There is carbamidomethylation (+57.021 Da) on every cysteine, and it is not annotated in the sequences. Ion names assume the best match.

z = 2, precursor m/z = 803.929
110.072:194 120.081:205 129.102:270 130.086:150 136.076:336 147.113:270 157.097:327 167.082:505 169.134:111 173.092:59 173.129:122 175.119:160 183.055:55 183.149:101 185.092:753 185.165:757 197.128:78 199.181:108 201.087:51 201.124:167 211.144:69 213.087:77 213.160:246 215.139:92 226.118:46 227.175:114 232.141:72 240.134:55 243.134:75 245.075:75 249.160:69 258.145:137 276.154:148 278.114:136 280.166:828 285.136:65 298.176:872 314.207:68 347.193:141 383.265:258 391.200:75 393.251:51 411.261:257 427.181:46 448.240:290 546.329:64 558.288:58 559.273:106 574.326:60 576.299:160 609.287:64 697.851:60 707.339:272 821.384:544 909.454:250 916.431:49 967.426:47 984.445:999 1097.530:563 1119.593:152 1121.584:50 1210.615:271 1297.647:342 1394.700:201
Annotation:
984.445,y_8
298.176,PSL internal
280.166,PSL-18 internal
185.165,a_2
185.092,PS internal
1097.530,y_9
821.384,y_7
167.082,PS-18 internal
1297.647,y_11
136.076,Imm-Y
157.097,PS-28 internal
448.240,y_4
707.339,y_6
1210.615,y_10
147.113,y_1
129.102,y_1-18
411.261,PSLL internal
213.160,b_2
1394.700,y_12
201.124,SL internal
576.299,y_5
130.086,y_1-17
276.154,y_2
347.193,y_3
258.145,y_2-18
278.114,YN internal
173.129,SL-28 internal
227.175,LL internal
169.134,VP-28 internal
199.181,LL-28 internal
559.273,y_5-17
197.128,VP internal
391.200,LYN internal
314.207,SLL internal
574.326,PSLLY internal
697.851,y_12^2
173.092,TA internal
558.288,y_5-18
201.087,AE internal
967.426,y_8-17
Candidates, best first:
1) IVPSLLYNMQTAEK [almost certain]
Modifications: none | Chemical formula: C72H119N17O22S | Calculated monoisotopic mass: 1605.8436 Da | Share of listed intensity explained: 82% | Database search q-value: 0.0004 | Measured neutral mass: 1605.843 Da | Order not shown by the fragments: I1-V2

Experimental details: The study covers Spodoptera frugiperda and Trichoplusia ni. Conditions of this sample: strain: Sf21; material: cells; extract: tryptic peptides, high pH reversed-phase prefractionated; method: MaxQuant Andromeda peak list, HCD FTMS. The protein sample was treated with trypsin for digestion. Where isotope peaks gave a fragment's charge, it was converted to its singly charged m/z.